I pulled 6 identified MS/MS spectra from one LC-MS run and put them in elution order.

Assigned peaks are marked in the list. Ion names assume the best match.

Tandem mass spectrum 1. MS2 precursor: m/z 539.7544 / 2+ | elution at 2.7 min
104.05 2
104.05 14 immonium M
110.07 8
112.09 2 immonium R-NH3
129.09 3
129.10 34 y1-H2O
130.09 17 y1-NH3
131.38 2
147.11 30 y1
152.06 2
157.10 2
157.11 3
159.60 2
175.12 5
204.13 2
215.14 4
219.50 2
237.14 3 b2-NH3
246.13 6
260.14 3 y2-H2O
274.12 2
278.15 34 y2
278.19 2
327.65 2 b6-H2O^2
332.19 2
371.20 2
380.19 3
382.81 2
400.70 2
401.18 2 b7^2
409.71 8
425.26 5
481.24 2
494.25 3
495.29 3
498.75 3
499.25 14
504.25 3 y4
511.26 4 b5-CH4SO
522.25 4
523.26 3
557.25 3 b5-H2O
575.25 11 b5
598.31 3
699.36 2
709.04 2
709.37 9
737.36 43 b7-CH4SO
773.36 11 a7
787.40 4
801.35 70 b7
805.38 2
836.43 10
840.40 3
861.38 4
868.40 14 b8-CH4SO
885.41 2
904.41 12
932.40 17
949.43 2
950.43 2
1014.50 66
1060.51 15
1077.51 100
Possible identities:
#1 RPM(ox)SSPEMK: good
Calculated mass: 1077.4947 Da | Bond coverage: 3 of 8 | Precursor neutral mass: 1077.494 Da

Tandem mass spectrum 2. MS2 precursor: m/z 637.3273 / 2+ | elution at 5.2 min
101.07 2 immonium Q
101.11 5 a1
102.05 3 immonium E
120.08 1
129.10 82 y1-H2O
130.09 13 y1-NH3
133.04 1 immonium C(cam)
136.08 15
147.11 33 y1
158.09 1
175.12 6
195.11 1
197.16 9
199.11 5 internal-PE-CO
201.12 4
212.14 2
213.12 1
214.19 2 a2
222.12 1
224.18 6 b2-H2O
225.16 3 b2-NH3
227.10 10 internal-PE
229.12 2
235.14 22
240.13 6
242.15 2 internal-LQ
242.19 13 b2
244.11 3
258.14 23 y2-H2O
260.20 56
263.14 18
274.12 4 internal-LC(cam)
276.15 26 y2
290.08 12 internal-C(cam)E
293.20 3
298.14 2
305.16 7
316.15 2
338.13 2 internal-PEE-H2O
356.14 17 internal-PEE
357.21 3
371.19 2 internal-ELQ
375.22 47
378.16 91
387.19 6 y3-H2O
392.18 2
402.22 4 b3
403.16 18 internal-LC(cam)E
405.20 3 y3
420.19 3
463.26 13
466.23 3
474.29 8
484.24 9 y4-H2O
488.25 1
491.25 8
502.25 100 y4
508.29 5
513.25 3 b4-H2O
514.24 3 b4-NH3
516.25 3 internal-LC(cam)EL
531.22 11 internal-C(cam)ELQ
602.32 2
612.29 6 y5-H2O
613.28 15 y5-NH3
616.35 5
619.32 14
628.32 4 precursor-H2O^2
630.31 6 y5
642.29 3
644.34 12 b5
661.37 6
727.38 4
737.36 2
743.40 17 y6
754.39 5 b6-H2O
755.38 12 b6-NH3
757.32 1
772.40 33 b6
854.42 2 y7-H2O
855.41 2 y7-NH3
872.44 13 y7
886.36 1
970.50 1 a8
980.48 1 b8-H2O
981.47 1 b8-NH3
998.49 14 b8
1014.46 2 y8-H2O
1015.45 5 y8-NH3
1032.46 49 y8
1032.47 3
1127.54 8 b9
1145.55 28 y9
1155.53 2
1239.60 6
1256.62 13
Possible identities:
#1 KLC(cam)ELQPEEK: firm
Calculated mass: 1272.6384 Da | Bond coverage: 9 of 9 | Precursor neutral mass: 1272.640 Da

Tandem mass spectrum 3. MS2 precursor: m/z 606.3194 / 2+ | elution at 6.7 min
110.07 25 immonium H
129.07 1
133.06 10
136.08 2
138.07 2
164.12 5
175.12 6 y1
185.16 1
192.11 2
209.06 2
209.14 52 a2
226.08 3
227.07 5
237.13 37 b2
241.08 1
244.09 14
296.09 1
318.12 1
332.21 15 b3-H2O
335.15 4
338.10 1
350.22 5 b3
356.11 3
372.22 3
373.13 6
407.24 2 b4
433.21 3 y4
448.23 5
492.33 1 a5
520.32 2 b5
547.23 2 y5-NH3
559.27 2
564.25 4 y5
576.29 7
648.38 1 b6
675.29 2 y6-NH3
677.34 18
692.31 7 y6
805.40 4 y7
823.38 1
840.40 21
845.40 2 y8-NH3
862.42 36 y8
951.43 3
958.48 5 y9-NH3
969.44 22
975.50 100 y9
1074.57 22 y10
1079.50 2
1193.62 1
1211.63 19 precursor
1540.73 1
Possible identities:
#1 HVIGLQMGSNR: firm
Calculated mass: 1210.6241 Da | Bond coverage: 8 of 10 | Precursor neutral mass: 1210.624 Da

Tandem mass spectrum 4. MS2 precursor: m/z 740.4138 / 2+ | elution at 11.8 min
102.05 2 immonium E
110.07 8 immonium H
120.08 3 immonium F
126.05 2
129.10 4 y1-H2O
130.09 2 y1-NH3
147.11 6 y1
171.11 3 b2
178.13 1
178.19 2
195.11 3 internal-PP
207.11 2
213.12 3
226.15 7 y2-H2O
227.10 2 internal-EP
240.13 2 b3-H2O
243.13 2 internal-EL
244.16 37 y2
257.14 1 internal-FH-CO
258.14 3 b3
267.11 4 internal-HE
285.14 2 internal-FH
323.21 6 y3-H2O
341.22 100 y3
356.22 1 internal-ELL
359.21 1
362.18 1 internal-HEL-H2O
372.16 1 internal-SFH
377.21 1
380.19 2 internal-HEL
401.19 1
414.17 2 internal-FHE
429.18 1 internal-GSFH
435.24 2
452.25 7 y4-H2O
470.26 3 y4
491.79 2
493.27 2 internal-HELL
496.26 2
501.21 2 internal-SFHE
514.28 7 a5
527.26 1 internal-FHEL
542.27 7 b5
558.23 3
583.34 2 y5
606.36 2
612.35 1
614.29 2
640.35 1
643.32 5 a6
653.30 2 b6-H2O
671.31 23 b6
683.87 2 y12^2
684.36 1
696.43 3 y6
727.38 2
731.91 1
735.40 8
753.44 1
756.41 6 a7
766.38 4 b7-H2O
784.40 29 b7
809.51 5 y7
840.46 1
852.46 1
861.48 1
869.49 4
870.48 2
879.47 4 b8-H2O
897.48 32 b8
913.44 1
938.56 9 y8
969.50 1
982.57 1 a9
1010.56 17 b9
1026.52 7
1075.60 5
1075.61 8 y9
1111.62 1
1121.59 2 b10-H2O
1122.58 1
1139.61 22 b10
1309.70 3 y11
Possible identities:
#1 LGSFHELLLEPPK: firm
Calculated mass: 1478.8133 Da | Bond coverage: 12 of 12 | Precursor neutral mass: 1478.813 Da

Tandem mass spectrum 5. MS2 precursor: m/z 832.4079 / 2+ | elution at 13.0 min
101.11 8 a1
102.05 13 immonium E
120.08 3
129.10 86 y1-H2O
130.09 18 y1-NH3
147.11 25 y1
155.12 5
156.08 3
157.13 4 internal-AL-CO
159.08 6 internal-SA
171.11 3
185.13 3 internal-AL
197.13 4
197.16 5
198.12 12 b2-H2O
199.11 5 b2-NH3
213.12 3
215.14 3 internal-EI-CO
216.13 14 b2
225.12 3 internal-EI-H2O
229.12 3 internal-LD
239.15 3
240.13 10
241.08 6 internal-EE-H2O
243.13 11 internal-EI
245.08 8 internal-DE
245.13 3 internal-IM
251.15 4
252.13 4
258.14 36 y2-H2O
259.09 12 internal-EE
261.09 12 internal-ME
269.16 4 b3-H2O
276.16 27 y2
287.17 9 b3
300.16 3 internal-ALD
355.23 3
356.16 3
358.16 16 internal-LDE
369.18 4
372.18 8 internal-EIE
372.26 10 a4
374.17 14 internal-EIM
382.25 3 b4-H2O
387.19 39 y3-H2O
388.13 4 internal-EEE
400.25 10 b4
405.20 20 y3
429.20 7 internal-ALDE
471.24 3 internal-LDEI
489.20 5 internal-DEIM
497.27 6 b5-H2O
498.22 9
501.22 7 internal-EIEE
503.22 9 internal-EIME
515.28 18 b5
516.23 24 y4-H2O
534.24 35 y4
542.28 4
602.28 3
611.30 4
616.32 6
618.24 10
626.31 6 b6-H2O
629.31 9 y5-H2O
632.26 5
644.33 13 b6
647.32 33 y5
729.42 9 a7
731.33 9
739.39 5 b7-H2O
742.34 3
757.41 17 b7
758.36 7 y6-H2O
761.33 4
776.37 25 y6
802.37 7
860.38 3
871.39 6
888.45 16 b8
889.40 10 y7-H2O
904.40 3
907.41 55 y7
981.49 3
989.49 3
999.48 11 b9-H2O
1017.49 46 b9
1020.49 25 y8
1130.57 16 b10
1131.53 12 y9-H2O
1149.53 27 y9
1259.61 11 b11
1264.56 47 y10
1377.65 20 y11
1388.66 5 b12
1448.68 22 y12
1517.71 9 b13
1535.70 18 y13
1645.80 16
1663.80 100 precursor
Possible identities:
#1 KSALDEIMEIEEEK: firm
Calculated mass: 1662.8022 Da | Bond coverage: 13 of 13 | Precursor neutral mass: 1662.801 Da

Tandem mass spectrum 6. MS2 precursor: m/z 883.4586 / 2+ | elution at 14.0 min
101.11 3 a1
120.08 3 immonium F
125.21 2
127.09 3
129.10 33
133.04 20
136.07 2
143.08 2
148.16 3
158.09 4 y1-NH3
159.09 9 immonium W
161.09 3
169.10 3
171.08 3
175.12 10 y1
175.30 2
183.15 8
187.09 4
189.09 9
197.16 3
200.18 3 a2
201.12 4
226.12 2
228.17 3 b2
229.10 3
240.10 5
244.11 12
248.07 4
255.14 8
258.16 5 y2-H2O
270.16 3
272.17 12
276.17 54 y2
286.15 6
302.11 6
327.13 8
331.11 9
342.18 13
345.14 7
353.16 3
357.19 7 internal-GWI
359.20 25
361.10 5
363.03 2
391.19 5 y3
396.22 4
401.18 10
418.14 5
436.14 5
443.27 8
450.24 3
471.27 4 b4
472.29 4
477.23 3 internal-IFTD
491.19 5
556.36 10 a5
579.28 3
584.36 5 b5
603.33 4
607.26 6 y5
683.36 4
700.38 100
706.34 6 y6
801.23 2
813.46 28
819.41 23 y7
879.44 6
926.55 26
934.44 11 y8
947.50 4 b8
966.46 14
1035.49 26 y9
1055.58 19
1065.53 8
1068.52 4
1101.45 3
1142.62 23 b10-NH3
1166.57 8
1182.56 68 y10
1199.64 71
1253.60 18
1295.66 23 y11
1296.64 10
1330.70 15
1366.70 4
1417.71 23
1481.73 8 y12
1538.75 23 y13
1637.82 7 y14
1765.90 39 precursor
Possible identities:
#1 KVGWIFTDLVSEDTR: firm
Calculated mass: 1764.9046 Da | Bond coverage: 13 of 14 | Precursor neutral mass: 1764.903 Da

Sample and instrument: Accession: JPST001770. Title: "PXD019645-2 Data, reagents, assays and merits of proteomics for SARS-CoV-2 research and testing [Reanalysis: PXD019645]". Protease for the digest: trypsin. For these measurements the instrument was Orbitrap Fusion Lumos.